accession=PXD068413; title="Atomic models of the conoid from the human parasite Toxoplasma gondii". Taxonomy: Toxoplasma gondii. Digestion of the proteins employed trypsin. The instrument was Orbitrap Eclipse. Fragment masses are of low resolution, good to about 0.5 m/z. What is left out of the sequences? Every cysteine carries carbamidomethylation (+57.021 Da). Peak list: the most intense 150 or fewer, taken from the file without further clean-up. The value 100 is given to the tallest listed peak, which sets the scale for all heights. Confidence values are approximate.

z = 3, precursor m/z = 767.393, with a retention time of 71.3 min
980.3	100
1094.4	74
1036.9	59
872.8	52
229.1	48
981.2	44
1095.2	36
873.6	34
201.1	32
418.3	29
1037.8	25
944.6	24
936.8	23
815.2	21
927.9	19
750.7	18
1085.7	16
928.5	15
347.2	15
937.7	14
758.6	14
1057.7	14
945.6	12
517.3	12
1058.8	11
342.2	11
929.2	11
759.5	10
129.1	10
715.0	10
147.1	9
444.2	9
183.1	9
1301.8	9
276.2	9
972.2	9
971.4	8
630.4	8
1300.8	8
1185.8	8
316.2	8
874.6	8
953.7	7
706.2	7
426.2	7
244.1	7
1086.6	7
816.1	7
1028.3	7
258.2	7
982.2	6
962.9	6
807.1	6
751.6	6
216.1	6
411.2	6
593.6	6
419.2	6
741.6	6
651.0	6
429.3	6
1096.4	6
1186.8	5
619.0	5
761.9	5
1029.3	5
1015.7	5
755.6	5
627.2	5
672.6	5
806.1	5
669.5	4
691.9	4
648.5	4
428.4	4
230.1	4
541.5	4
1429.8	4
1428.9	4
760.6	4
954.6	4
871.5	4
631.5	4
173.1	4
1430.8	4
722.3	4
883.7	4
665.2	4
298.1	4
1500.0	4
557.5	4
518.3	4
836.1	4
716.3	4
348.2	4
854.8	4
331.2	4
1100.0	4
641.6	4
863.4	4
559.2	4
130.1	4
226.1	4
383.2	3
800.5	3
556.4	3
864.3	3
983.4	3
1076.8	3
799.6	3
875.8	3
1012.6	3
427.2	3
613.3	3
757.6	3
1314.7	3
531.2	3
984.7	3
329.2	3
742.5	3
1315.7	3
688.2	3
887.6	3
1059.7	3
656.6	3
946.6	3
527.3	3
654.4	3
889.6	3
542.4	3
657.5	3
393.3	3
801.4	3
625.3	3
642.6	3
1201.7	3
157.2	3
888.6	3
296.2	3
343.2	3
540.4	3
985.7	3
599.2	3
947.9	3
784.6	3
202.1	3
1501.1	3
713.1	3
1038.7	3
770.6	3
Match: IDLSQDEAQDKLADQLVAAEK
P(correct): 0.99
Alternatives: none found
Calculated mass: 2299.1543 Da; Intensity explained: 48%; Cleavages seen: 19 of 20; Protein: Uncharacterized protein (TGME49_257300, S8GBP5); Protein positions: 487-507; Neutral mass: 2299.157 Da; Order not shown by the fragments: A13-D14
Marked peaks: y1 at 147.1 | y2 at 276.2 | y3 at 347.2 | y4 at 418.3 | y5 at 517.3 | y6 at 630.4 | y7 at 758.6 | y9 at 944.6 | y10 at 1057.7 | y11 at 1185.8 | y12 at 1300.8 | y12++ at 651.0 | y13 at 1428.9 | y14++ at 750.7 | y15++ at 815.2 | y16++ at 872.8 | y17++ at 936.8 | y18++ at 980.3 | y19++ at 1036.9 | y20++ at 1094.4 | b2 at 229.1 | b3 at 342.2 | b4 at 429.3 | b5-NH3 at 540.4 | b6-H2O at 654.4 | a2 at 201.1 | y4 M+1 at 419.2 | y5 M+1 at 518.3 | y6 M+1 at 631.5 | y9 M+1 at 945.6 | y10 M+1 at 1058.8 | y11 M+1 at 1186.8 | y13 M+1 at 1429.8